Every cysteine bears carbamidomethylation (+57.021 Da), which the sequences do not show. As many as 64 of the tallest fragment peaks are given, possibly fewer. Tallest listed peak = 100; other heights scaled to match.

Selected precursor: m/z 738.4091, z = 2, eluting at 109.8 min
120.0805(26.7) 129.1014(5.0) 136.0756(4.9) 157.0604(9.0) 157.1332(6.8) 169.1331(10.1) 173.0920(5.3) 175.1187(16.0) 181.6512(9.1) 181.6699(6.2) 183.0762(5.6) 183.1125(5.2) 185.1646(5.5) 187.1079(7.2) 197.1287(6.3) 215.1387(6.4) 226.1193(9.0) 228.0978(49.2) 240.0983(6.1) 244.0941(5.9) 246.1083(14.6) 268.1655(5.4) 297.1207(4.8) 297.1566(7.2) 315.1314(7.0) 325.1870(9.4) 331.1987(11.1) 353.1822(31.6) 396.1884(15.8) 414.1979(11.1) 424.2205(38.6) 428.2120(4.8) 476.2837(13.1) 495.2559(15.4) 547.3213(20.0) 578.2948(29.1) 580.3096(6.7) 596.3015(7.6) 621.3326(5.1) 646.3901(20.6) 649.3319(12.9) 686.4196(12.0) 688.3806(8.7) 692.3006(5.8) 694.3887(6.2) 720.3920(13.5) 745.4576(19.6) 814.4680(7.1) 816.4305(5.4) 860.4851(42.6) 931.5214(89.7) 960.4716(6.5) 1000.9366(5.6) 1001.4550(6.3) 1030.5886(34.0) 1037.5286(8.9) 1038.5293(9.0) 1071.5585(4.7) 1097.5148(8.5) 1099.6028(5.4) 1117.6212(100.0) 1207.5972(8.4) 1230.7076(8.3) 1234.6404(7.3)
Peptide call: SSAISVADVVASLTR, 99%
Modified residues: none | Monoisotopic mass: 1474.7991 Da | Error: +3.1 ppm | Cleavages seen: 10 of 14 | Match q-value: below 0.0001 | From protein: Adenine phosphoribosyltransferase (apt, P9WQ07) | Residues: 37-51 | Protein's organism: Mycobacterium tuberculosis | Residues the ladder does not order: S1-A3, S12-T14
Explained peaks: 1117.6212 y11; 931.5214 y9; 228.0978 b3-H2O; 860.4851 y8; 1030.5886 y10; 646.3901 y6; 547.3213 y5; 745.4576 y7; 175.1187 y1; 246.1083 b3; 476.2837 y4; 157.0604 b2-H2O; 1230.7076 y12; 187.1079 internal SV; 215.1387 internal LT; 197.1287 internal LT-H2O; 1099.6028 y11-H2O; 428.2120 b5-H2O

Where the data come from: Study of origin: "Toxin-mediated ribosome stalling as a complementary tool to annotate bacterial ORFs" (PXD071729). Species of origin: Mycobacterium tuberculosis H37Rv. Protease for the digest: trypsin. Mass spectrometer used: Orbitrap Eclipse.